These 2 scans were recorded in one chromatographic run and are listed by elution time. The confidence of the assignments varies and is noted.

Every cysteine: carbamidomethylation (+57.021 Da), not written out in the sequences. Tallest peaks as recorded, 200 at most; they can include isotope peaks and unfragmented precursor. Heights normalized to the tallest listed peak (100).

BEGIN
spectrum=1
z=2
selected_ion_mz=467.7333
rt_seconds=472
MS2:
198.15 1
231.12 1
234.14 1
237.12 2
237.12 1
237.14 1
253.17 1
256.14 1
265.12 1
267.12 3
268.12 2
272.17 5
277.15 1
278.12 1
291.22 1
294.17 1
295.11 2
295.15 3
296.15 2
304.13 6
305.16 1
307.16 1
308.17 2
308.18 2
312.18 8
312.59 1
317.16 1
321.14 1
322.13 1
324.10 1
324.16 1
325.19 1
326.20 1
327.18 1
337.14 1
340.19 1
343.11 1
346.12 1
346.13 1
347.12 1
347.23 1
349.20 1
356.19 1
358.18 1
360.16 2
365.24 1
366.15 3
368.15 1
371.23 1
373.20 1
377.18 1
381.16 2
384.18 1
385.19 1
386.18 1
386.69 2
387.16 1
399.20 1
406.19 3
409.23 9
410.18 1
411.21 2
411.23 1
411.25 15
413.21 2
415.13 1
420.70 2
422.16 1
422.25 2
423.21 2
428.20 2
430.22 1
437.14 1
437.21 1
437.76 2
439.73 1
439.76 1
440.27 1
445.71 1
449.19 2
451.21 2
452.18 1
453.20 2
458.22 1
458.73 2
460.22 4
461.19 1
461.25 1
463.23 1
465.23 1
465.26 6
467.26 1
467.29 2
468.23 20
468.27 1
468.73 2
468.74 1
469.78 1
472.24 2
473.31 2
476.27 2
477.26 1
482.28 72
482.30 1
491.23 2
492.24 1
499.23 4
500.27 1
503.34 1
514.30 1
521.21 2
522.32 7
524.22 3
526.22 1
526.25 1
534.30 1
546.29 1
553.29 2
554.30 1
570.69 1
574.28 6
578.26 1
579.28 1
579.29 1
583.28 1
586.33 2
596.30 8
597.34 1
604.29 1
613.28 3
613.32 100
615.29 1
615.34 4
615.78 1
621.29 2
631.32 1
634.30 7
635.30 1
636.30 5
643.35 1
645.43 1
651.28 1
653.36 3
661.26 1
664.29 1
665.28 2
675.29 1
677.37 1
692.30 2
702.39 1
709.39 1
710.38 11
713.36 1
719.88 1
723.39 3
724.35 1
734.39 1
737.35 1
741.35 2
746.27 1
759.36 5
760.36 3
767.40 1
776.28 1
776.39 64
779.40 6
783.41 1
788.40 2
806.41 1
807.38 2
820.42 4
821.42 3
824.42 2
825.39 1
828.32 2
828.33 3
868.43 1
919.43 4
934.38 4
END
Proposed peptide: GTYMAVHR
Confidence: probable, 95%
Fragment matches: y2 312.18, y3 411.25, y4 482.28, y5 613.32, y5 2+ 307.16, y6 776.39, b5 524.22, y2-H2O 294.17, y2-NH3 295.15, y4-NH3 465.26, y5-NH3 596.30, y6-NH3 759.36, y7-H2O 2+ 430.22, b3-H2O 304.13, p-H2O 2+ 458.73, int(YMA) 366.15, y6-NH3 iso1 760.36

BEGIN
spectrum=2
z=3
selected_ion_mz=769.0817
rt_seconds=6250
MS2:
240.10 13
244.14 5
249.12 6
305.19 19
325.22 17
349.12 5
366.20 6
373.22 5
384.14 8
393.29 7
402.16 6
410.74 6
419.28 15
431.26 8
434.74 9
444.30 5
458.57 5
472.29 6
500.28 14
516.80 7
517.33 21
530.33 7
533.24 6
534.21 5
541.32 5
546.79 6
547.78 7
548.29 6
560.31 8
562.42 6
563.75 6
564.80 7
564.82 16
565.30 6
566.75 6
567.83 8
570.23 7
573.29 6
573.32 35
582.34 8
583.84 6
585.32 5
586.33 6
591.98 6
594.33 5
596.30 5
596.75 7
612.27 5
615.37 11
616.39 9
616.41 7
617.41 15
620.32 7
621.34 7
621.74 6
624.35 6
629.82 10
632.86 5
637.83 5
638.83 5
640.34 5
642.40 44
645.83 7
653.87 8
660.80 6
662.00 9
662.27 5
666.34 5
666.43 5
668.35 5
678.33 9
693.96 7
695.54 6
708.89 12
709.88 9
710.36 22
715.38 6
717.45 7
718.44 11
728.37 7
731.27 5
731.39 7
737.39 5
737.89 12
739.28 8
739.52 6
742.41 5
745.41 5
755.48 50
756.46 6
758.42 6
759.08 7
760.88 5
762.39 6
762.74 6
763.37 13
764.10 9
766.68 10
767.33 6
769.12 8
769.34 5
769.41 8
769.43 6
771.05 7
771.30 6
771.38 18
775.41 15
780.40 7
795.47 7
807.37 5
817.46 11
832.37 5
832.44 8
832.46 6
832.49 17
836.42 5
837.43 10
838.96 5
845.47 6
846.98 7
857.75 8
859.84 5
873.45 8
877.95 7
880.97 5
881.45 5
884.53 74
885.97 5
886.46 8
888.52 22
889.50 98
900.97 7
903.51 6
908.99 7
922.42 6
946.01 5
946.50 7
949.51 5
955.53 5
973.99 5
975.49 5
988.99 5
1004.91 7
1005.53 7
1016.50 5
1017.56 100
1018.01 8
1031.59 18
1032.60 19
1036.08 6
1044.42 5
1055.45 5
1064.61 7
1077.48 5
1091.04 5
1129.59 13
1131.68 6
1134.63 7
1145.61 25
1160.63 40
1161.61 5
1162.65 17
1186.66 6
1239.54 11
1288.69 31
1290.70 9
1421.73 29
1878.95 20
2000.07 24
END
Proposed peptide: unknown

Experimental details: Sampled organism(s): Adineta vaga. Experimental condition: material: whole animal soluble protein extract. Protease used: trypsin. MS used: timsTOF Pro.